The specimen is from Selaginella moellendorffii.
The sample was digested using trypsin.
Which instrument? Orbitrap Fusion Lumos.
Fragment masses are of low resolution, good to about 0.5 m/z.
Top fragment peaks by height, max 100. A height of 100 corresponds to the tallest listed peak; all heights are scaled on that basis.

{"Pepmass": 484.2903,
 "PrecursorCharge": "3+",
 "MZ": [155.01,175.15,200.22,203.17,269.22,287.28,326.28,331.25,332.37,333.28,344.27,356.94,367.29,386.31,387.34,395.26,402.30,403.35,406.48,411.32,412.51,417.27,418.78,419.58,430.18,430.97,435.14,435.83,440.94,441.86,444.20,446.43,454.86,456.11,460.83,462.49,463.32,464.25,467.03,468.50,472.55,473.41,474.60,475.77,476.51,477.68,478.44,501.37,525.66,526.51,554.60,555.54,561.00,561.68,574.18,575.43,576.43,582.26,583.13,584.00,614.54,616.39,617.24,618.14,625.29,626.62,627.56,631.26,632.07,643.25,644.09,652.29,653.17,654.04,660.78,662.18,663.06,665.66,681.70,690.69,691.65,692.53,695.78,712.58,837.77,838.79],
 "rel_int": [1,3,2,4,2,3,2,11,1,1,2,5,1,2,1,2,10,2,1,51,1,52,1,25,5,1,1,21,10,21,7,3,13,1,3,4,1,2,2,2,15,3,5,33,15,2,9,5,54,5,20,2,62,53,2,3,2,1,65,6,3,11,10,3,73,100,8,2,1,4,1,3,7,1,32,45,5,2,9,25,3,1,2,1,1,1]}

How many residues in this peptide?
Residues: 14.

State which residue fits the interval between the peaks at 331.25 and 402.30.
The spacing comes out at 71.05. That corresponds to alanine (A), residue mass 71.04.

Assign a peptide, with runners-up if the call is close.
MAQAVLPIIKPGGR
Estimated probability: 0.99
Not ruled out: none

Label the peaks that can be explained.
625.29 (y12(2+)) | 561.00 (y11(2+)) | 525.66 (y10(2+)) | 417.27 (y12(3+)) | 475.77 (y9(2+)) | 660.78 (y13(2+)) | 419.58 (y8(2+)) | 331.25 (b3) | 440.94 (y13(3+)) | 402.30 (b4) | 478.44 (precursor-H2O(3+)) | 501.37 (b5) | 203.17 (b2) | 403.35 (b4 iso1)

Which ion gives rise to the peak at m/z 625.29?
The peak at m/z 625.29 comes from y12(2+), that is, the last 12 residues (QAVLPIIKPGGR), charge 2+.

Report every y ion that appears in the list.
y8, y9, y10, y11, y12 and y13.

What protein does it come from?
Uncharacterized protein (SELMODRAFT_270248, D8QP55), residues 119 to 132; it is shared, with other genes numbering 1.

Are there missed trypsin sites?
No site was missed.